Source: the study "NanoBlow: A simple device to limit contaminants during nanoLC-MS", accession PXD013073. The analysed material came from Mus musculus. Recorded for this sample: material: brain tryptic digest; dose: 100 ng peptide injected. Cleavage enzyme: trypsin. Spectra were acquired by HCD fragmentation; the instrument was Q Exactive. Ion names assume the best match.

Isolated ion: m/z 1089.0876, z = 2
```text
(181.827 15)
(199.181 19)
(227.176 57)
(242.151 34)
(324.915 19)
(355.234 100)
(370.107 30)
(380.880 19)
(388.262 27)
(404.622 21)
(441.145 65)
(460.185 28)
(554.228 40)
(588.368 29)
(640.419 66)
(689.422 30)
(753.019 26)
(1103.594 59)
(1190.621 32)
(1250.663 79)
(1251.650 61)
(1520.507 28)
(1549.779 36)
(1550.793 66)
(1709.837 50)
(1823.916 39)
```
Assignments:
m/z 199.181: a2
m/z 227.176: b2
m/z 242.151: internal LQ
m/z 355.234: b3
m/z 460.185: internal LC(+57.02)GE
m/z 588.368: y5
m/z 689.422: y6
m/z 1103.594: y10
m/z 1250.663: y11
m/z 1709.837: y15
Rank 1: ILQLC(+57.02)GELFDLDATSLQLK (90%)
PTMs: carbamidomethylation on C5
Precursor mass error: +7.2 ppm
Matched intensity: 45%
Bonds covered: 7 of 18
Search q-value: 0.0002
Measured neutral mass: 2176.161 Da